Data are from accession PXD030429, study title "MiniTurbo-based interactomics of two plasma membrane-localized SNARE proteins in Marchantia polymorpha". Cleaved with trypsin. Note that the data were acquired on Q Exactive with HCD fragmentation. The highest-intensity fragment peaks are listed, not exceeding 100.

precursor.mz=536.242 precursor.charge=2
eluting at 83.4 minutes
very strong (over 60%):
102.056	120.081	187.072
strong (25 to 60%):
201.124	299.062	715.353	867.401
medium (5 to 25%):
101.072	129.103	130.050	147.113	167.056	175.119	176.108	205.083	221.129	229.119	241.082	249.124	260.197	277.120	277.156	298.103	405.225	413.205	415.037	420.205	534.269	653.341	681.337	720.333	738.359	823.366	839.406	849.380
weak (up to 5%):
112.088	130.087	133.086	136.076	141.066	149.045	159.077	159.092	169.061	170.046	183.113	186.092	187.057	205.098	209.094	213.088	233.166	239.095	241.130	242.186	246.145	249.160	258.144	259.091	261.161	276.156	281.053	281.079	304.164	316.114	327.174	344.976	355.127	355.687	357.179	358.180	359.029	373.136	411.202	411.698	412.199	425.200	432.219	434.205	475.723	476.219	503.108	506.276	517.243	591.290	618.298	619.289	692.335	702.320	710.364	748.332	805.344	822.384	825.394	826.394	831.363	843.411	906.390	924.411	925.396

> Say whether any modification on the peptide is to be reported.
Modifications to report: none.

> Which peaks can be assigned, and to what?
imm(E) at 102.056 | imm(R-NH3) at 112.088 | imm(F) at 120.081 | y2-H2O at 187.072 | y2 at 205.083 | int. FG at 205.098 | a2 at 221.129 | int. EE-H2O at 241.082 | b2 at 249.124 | int. EE at 259.091 | int. EF at 277.120 | y3-H2O at 316.114 | y4-H2O at 373.136 | b3 at 405.225 | b7-H2O(2+) at 425.200 | b7(2+) at 434.205 | a4 at 506.276 | b4-NH3 at 517.243 | b4 at 534.269 | a5 at 653.341 | b5 at 681.337 | a6 at 710.364 | b6 at 738.359 | y7-H2O at 805.344 | y7 at 823.366 | a7 at 839.406 | b7 at 867.401 | y8-H2O at 906.390 | y8 at 924.411

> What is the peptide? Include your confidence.
FTREFGEEG
Estimated probability: 99%
Other candidates: none

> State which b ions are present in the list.
b2, b3, b4, b5, b6 and b7.

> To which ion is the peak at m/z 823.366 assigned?
mz=823.366; ion=y7; description=the last 7 residues (REFGEEG), charge 1+

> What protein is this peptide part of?
Vesicle-fusing ATPase (AXG93_1847s1450, A0A176VH70), residues 821 to 829.